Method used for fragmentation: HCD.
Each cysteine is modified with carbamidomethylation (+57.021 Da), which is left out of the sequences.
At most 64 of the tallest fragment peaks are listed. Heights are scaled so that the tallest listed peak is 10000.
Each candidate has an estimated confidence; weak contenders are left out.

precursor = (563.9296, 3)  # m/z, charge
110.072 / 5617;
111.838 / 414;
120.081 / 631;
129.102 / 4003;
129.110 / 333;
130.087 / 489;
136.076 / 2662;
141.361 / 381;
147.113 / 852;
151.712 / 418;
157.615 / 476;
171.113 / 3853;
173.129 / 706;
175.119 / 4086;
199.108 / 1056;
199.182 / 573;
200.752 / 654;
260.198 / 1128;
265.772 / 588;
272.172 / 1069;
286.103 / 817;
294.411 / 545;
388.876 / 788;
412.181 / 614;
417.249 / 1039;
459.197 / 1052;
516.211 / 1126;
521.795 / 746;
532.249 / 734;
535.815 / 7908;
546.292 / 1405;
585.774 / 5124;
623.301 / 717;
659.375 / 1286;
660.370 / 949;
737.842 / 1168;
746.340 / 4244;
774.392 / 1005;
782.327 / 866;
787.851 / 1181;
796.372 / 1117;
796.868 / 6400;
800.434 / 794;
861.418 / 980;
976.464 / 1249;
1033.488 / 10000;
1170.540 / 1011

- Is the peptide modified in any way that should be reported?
  Yes. Present: deamidation on Q12.

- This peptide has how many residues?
  Peptide length = 15 residues.

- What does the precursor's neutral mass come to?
  M = (m/z − 1.00728) × 3 = 1688.767 Da.

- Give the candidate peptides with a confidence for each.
  PTGTYHGDSDLQ(+0.98)LER
Estimated probability: 0.99

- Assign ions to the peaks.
  Imm-H	110.072
Imm-Y	136.076
a2	171.113
y1	175.119
b2	199.108
y3	417.249
GTYH internal	459.197
b10 2+	516.211
y4	546.292
y10 2+	585.774
y5	659.375
y13 2+	746.340
y6	774.392
y14-H2O 2+	787.851
y14 2+	796.868
y7	861.418
y8	976.464
y9	1033.488
y10	1170.540

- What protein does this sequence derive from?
  Tubulin beta-4A chain (TUBB4A, P04350), residues 32 to 46 (other genes whose proteins hold it: 1).

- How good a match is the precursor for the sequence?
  +1.6 ppm, based on a calculated m/z of 563.9287.